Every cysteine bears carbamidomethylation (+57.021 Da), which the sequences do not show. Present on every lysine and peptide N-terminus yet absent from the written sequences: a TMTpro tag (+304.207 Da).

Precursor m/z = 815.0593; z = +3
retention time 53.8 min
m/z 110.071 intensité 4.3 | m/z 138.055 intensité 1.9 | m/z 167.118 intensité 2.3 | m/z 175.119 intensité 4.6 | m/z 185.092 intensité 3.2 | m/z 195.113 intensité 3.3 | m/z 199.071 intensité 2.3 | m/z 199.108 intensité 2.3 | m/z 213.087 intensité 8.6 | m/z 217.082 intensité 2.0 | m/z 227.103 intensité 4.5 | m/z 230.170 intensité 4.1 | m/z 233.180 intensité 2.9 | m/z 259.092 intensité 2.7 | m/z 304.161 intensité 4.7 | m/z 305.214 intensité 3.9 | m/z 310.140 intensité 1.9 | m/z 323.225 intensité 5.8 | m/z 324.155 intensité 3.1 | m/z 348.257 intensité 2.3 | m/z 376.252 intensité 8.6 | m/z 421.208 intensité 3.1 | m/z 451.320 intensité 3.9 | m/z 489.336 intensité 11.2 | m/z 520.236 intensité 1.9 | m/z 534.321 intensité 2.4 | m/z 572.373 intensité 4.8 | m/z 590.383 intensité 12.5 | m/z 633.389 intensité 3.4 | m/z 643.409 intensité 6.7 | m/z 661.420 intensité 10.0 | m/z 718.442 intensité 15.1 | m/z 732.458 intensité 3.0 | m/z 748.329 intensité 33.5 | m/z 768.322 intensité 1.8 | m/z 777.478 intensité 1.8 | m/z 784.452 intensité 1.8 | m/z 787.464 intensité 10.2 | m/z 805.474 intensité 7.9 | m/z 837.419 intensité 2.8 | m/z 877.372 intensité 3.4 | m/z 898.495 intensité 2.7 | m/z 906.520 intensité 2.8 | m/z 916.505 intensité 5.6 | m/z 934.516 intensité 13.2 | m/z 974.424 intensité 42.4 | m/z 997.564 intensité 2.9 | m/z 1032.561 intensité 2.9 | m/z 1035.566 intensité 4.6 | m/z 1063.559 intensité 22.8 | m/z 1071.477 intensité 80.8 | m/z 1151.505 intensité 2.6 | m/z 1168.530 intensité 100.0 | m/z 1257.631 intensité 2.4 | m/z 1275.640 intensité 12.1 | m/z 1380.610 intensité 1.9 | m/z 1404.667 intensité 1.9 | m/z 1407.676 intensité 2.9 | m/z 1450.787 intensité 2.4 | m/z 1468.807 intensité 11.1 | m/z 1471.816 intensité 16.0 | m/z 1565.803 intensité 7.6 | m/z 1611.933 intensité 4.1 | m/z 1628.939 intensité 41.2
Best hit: AITAGSEEPDPPPEPMSEER (high, 99%)
Modifications: only the fixed ones
Formula: C97[13C]7H164N24[15N]2O39S
Mass error: +0.6 ppm
Explained intensity: 78%
Bond coverage: 16 of 19
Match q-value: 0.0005
Specificity: one end was not made by the enzyme
Order taken from the database: P9-D10, P15-M16, S17-E18
Annotated peaks: {"175.119": "y1", "304.161": "y2", "520.236": "y4", "748.329": "y6", "877.372": "y7", "974.424": "y8", "1071.477": "y9", "1168.530": "y10", "1380.610": "y12", "376.252": "b1", "489.336": "b2", "590.383": "b3", "661.420": "b4", "718.442": "b5", "805.474": "b6", "934.516": "b7", "1063.559": "b8", "1275.640": "b10", "1151.505": "y10-17", "572.373": "b3-18", "643.409": "b4-18", "787.464": "b6-18", "916.505": "b7-18", "1257.631": "b10-18", "348.257": "a1", "777.478": "a6", "906.520": "a7", "1035.566": "a8", "167.118": "PP-28 internal", "185.092": "PD-28 internal", "195.113": "PP internal", "199.071": "SE-18 internal", "199.108": "EP-28 internal", "213.087": "PD internal", "217.082": "SE internal", "227.103": "EP internal", "259.092": "EE internal", "310.140": "PDP internal", "324.155": "PPE internal", "421.208": "PPPE internal", "305.214": "cleaved tag"}

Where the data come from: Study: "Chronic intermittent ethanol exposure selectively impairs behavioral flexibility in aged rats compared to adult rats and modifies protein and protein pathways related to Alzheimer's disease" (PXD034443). Species: Rattus norvegicus. Sample details: material: hippocampus; time: aged (70 weeks old at start); tmt mix: ethanol gavage and water gavage rats; fraction: 4. Protease for the digest: trypsin. Instrument | Q Exactive HF.